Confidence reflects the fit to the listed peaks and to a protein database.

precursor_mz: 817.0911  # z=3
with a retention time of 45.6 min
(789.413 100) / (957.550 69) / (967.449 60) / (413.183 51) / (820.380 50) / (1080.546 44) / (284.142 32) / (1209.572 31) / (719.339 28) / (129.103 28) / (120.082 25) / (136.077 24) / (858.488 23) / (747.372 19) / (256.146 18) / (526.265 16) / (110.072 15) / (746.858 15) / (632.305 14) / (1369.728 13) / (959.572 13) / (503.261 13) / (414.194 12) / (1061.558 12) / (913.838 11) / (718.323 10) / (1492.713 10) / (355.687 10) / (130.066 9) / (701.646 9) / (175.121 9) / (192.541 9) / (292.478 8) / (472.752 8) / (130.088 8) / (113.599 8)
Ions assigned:
175.121,y1 +R
503.261,y4 +AQE
632.305,y5 +E
719.339,y6 +S
820.380,y7 +T
967.449,y8 +F
1080.546,y9 +I
1209.572,y10 +E
1492.713,y12 +PW
746.858,y12++
858.488,b8
957.550,b9 +V
1369.728,b12 +PWE
256.146,PW-CO internal
284.142,PW internal
413.183,PWE internal
120.082,imm. F
136.077,imm. Y
Candidate: APLKYDGLVPWEIFTSEAQER (very high, 99%)
Mods: none | Formula: C113H169N27O34 | Calculated mass: 2448.2325 Da | Mass error: +7.7 ppm | Share of listed intensity explained: 63% | Bond coverage: 10 of 20 | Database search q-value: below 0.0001 | Protein match: Phosphoribosylformylglycinamidine synthase subunit PurL (purL, A0A4P6HMW7) | Location: 536-556 | Order not fixed by the main ion series: A1-L8, P10-W11, A18-E20

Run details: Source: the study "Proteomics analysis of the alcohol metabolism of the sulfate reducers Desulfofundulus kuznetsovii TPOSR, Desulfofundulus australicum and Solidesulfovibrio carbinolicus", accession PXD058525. Digestion protease: trypsin. For these measurements the instrument was Orbitrap Exploris 480 and fragmentation was done by HCD.